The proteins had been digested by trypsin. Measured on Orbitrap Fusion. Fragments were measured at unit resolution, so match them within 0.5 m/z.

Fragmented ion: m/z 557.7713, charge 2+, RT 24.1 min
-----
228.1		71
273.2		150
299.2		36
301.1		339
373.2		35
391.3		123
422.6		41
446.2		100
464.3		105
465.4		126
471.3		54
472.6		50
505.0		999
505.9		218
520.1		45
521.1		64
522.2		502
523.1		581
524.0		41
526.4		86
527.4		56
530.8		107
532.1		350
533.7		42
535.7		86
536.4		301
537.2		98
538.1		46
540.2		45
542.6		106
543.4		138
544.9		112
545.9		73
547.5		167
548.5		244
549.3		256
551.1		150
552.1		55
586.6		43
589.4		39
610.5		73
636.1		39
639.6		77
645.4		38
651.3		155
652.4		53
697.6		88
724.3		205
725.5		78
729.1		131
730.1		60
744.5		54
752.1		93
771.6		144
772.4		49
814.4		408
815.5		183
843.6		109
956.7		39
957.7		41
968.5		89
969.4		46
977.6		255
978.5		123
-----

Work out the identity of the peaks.
391.3: y3
651.3: y5
814.4: y6
977.6: y7
301.1: b2
464.3: b3
724.3: b5
968.5: b7
373.2: y3-H2O
446.2: b3-H2O
273.2: a2
652.4: y5 13C
725.5: b5 13C
815.5: y6 13C
969.4: b7 13C
978.5: y7 13C

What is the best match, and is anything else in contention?
HYYPYPFK
Assignment confidence: high

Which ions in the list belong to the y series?
y3, y5, y6 and y7.

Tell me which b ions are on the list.
b2, b3, b5 and b7.

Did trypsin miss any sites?
It has none.

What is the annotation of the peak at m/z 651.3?
m/z: 651.3 | Ion: y5 | Description: the last 5 residues (PYPFK), charge 1+